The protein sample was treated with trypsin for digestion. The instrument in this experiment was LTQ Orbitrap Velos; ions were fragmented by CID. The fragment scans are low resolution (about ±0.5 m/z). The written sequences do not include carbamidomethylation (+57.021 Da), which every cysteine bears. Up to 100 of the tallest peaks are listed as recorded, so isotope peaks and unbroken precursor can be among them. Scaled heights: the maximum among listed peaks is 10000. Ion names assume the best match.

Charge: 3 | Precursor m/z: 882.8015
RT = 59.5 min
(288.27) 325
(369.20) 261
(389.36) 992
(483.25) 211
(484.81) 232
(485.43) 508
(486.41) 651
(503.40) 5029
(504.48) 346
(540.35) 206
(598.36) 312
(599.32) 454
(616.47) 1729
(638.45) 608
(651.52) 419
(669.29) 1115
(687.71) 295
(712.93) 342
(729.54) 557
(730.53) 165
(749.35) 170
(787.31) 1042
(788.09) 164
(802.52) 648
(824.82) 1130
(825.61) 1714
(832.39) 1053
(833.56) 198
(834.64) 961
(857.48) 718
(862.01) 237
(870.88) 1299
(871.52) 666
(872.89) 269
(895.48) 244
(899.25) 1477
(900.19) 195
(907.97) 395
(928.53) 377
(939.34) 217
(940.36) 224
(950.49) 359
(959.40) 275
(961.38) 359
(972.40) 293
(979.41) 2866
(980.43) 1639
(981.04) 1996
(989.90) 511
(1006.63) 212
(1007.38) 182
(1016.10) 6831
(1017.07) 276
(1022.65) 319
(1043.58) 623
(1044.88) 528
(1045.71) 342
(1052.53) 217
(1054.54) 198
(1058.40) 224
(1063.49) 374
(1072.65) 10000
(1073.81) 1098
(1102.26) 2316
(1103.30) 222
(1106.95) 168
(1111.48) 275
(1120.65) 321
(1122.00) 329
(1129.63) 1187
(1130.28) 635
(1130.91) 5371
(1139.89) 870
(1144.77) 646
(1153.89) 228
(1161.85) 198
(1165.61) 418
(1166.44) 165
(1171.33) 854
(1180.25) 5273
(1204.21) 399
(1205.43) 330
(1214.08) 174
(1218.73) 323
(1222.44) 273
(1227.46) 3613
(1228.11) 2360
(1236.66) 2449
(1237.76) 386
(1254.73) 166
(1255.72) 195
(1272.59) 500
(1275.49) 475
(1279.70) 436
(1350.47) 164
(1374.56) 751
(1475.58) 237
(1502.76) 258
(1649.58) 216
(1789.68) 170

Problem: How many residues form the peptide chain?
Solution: It contains 26 residues.

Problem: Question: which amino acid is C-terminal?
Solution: Arginine, R.

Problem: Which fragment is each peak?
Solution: 288.27 = y2, 369.20 = b4, 389.36 = y3, 483.25 = b6, 503.40 = y4, 504.48 = y4 13C, 540.35 = b7, 598.36 = y5-H2O, 616.47 = y5, 638.45 = b14++, 669.29 = b8, 729.54 = y6, 730.53 = y6 13C, 802.52 = b17++, 825.61 = y16-H2O++, 832.39 = b9, 833.56 = b9 13C, 834.64 = y16++, 857.48 = y7, 895.48 = b19++, 899.25 = y17-H2O++, 907.97 = y17++, 928.53 = y8, 979.41 = b10, 980.43 = b10 13C, 1016.10 = b21++, 1043.58 = y9, 1072.65 = b22++, 1102.26 = y21-H2O++, 1129.63 = b23++, 1139.89 = y22++, 1144.77 = y10, 1171.33 = b24-H2O++, 1180.25 = b24++, 1227.46 = b25-H2O++, 1236.66 = b25++ or y24-H2O++, 1272.59 = y11, 1502.76 = b16

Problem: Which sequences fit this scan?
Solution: GVLVGGGEYFPGAAVQTDAQILNTIR [very high, 99%]

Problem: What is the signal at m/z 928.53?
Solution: The m/z 928.53 peak is y8, meaning the last 8 residues (AQILNTIR), charge 1+.

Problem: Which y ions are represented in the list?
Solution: y2, y3, y4, y5, y6, y7, y8, y9, y10, y11, y16, y17 and y22.

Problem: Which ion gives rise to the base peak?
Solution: Identity of m/z 1072.65: b22++ - the first 22 residues (GVLVGGGEYFPGAAVQTDAQIL), charge 2+.